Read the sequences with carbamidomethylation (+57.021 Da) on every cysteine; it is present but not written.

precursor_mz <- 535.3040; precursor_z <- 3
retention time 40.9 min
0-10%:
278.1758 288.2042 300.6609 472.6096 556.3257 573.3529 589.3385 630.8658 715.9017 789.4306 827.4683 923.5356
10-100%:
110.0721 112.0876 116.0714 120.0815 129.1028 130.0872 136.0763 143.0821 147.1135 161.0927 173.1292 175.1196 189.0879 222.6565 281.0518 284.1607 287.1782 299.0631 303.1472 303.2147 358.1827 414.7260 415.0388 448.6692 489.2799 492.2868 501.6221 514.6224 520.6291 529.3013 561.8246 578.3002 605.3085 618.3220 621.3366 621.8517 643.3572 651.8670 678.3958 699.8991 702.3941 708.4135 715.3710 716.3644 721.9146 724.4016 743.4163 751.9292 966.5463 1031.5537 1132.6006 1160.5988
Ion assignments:
175.12 → y1
222.66 → y3^2
573.35 → y4
287.18 → y4^2
702.39 → y5
492.29 → y8^2
651.87 → y10^2
708.41 → y11^2
472.61 → y11^3
751.93 → y12^2
501.62 → y12^3
189.09 → b2
621.34 → b5
789.43 → b7
1031.55 → b9
1160.60 → b10
556.33 → y4-NH3
278.18 → y4-H2O^2
966.55 → y8-NH3
561.82 → y9-NH3^2
643.36 → y10-NH3^2
699.90 → y11-NH3^2
743.42 → y12-NH3^2
284.16 → b3-H2O
161.09 → a2
1132.60 → a10
529.30 → p-H2O^3
112.09 → imm(R-NH3)
136.08 → imm(Y)
Top hit: TSLYRPALEELRR (prob. 99%)
Modified residues: none; Molecular formula: C70H118N22O21; Matched intensity: 57%; Protein match: 26S proteasome non-ATPase regulatory subunit 2 (PSMD2, Q13200); Residues: 68-80; Measured neutral mass: 1602.890 Da; Order not fixed by the main ion series: Y4-R5, P6-A7, L11-R12

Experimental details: Sample source (organism): Homo sapiens. Ion dissociation was performed by HCD.